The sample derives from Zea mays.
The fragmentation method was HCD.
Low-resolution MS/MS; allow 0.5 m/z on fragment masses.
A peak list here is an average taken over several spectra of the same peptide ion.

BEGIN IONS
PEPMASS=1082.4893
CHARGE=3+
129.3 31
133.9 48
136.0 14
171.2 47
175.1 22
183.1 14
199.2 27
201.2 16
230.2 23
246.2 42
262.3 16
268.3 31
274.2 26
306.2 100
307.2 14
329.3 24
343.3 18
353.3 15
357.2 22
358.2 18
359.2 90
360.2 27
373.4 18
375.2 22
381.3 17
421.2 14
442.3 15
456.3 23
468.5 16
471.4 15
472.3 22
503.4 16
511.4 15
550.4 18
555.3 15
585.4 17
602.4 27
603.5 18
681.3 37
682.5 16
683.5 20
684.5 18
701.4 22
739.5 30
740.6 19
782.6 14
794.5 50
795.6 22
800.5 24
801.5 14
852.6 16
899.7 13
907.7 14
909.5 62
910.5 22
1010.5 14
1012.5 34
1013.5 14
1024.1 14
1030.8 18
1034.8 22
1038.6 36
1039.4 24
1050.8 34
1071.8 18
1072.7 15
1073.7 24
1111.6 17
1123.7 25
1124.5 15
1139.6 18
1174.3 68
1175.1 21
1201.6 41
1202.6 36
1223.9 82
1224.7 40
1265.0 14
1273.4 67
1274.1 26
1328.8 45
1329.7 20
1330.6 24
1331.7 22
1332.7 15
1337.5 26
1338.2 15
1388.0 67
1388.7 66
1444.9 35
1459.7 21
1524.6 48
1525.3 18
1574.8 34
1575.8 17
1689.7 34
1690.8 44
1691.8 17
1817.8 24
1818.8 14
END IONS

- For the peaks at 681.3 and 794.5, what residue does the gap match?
  The spacing comes out at 113.2. That corresponds to leucine or isoleucine (L/I), residue mass 113.1.

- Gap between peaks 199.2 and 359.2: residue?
  The step is 160.0; cysteine (C) with carbamidomethylation has residue mass 160.0 and matches it.

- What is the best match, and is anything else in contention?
  VVC[Carbamidomethyl]LTQVVTADELKDDEEYEDIMEDMR
Posterior probability: 0.99

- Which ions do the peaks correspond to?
  a2 = 171.2 | y1 = 175.1 | b2 = 199.2 | y2 = 306.2 | b3 = 359.2 | b3 13C = 360.2 | y3 = 421.2 | b4 = 472.3 | y4 = 550.4 | b5-H2O = 555.3 | y5 = 681.3 | y5 13C = 682.5 | b6-H2O = 683.5 | b6 = 701.4 | b7-H2O = 782.6 | y6 = 794.5 | y6 13C = 795.6 | b7 = 800.5 | b7 13C = 801.5 | b8 = 899.7 | y7 or y14^2 = 909.5 | y16^2 = 1030.8 | y8 = 1038.6 | y8 13C = 1039.4 | y18^2 = 1123.7 | y19^2 = 1174.3 | y9 = 1201.6 | y9 13C = 1202.6 | y20^2 = 1223.9 | y21^2 = 1273.4 | b22-H2O^2 = 1274.1 | y10 = 1330.6 | y10 13C = 1331.7 | y22^2 = 1337.5 | y23^2 = 1388.0 | y11 = 1459.7 | y25^2 = 1524.6 | y12 = 1574.8 | y12 13C = 1575.8 | y13 = 1689.7 | y13 13C = 1690.8 | y14 = 1817.8 | y14 13C = 1818.8

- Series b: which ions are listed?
  b2, b3, b4, b6, b7 and b8.

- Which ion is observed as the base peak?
  It is y2 at m/z 306.2: the last 2 residues (MR), charge 1+.

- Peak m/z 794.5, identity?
  The ion observed at m/z 794.5 is y6. It represents the last 6 residues (IMEDMR), charge 1+.